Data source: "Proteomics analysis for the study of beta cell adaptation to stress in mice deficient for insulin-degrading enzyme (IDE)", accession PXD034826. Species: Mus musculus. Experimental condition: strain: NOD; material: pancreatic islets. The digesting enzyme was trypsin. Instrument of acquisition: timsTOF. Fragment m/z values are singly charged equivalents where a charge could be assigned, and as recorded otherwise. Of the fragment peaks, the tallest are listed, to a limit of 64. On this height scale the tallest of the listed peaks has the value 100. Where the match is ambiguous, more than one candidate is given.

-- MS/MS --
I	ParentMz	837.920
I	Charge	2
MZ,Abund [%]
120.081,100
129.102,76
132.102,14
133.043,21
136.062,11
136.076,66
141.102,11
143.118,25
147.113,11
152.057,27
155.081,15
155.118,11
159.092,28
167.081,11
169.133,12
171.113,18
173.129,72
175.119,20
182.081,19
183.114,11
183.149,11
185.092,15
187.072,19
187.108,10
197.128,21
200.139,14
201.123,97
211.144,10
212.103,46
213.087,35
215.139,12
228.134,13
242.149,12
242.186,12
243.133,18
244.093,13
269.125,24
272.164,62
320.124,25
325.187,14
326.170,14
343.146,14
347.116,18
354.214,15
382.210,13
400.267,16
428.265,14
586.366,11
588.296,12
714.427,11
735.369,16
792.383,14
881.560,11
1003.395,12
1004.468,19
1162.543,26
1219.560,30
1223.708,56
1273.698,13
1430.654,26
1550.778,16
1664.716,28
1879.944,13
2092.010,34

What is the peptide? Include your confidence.
1. KIWC[Carbamidomethyl]FGPDGTGPNIL [very high, 99%]

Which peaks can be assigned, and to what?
{"imm F": 120.081, "b11": 1219.560, "imm W": 159.092, "b13": 1430.654, "b10": 1162.543, "internal-GPN": 269.125, "imm C(cam)": 133.043, "b8": 1004.468, "b5": 735.369, "a3": 400.267, "b6": 792.383, "y1": 132.102, "internal-PNI": 325.187, "b3": 428.265, "internal-GPNI": 382.210, "b2": 242.186, "b4": 588.296}

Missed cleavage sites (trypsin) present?
After K1; 1 in total.